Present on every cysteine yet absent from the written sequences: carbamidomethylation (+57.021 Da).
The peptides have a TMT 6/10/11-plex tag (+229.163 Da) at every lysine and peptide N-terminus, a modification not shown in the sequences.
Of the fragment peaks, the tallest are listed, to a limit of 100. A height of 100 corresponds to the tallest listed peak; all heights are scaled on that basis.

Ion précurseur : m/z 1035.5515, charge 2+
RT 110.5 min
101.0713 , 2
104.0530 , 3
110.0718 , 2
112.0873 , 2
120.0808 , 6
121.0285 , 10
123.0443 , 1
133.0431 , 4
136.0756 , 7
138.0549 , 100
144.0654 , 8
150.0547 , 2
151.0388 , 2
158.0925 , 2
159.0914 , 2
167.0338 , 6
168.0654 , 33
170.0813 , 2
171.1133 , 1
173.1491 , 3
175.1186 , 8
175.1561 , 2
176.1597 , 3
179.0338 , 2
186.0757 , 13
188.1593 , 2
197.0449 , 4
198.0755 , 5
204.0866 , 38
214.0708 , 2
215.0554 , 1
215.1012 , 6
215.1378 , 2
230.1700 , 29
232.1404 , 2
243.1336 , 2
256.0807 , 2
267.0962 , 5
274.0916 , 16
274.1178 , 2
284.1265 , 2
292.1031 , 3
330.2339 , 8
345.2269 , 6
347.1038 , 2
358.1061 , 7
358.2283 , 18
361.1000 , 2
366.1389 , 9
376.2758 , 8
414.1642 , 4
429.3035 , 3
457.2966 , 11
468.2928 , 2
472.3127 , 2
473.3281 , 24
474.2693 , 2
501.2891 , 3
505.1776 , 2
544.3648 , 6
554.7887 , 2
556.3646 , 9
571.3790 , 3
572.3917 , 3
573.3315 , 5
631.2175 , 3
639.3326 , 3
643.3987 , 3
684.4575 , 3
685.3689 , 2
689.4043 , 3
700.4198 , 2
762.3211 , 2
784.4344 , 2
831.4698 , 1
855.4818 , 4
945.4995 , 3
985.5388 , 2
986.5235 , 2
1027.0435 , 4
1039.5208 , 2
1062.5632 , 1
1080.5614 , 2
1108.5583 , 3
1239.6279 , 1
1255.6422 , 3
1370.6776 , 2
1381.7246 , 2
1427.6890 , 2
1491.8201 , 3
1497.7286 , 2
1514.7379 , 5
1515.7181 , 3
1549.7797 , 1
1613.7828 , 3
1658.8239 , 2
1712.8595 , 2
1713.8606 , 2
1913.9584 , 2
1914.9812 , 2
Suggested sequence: QVVSGMNYFLEVEIGR (prob. 0.99)
Elemental formula: C90[13C]4H149N22[15N]O27S; Precursor error: +3.2 ppm; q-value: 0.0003; Order taken from the database: L10-E11
Fragment matches:
101.0713	Q immonium
104.0530	M immonium
112.0873	R-NH3 immonium
120.0808	F immonium
136.0756	Y immonium
158.0925	y1-NH3
175.1186	y1
230.1700	cleaved tag
232.1404	y2
330.2339	a1
345.2269	y3
358.2283	b1
429.3035	a2
457.2966	b2
474.2693	y4
554.7887	y9-NH3(2+)
556.3646	b3
573.3315	y5
643.3987	b4
700.4198	b5
831.4698	b6
945.4995	b7
1027.0435	prec-NH3(2+)
1108.5583	b8
1239.6279	y10
1255.6422	b9
1370.6776	y11
1427.6890	y12
1497.7286	y13-NH3
1514.7379	y13
1613.7828	y14
1712.8595	y15
1713.8606	y15 iso1

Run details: The biological material was derived from Canis lupus familiaris. Sample conditions: material: cerebrospinal fluid. Protease: trypsin. Recorded on Q Exactive Plus.